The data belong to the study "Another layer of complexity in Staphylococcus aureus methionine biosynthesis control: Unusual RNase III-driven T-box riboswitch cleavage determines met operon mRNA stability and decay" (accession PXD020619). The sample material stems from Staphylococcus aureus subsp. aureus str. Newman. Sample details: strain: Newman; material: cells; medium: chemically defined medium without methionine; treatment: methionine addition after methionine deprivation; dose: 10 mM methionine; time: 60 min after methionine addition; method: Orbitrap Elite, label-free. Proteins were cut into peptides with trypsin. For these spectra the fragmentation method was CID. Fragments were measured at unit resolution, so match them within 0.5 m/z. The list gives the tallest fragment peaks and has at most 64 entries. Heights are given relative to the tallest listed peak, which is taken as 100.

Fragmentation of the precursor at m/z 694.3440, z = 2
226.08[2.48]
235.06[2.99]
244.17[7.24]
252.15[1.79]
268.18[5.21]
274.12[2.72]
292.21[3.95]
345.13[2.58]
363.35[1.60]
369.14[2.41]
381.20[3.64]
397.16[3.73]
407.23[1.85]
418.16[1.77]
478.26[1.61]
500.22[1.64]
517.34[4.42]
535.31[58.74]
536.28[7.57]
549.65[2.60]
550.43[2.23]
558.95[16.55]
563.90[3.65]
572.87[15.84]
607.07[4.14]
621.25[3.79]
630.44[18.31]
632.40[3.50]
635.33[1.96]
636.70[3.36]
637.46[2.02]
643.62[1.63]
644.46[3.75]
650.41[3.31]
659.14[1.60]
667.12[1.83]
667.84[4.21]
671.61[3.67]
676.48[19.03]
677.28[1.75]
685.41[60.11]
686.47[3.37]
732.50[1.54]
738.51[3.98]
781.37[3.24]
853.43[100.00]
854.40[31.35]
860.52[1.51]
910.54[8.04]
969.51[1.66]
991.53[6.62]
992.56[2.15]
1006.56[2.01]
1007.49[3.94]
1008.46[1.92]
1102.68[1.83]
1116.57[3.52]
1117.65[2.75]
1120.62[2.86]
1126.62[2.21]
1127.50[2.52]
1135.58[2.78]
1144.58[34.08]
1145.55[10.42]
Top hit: [Gln->pyro-Glu]-QREPLMDGPHPK
Probability correct: 99%
Lower-ranked matches: none in contention
Modifications: cyclisation to pyroglutamate on the N-terminus
Monoisotopic mass: 1386.6714 Da
Share of listed intensity explained: 75%
Observed mass: 1386.673 Da
Annotated peaks: 244.17 = y2, 381.20 = y3, 478.26 = y4, 535.31 = y5, 650.41 = y6, 781.37 = y7, 991.53 = y9, 1120.62 = y10, 268.18 = b2, 397.16 = b3, 738.51 = b6, 853.43 = b7, 910.54 = b8, 1007.49 = b9, 1144.58 = b10, 572.87 = b10 2+, 226.08 = y2-H2O, 517.34 = y5-H2O, 632.40 = y6-H2O, 1126.62 = b10-H2O, 1127.50 = b10-NH3, 369.14 = a3, 1116.57 = a10, 685.41 = p-H2O 2+, 536.28 = y5 iso1, 854.40 = b7 iso1, 992.56 = y9 iso1, 1008.46 = b9 iso1, 1145.55 = b10 iso1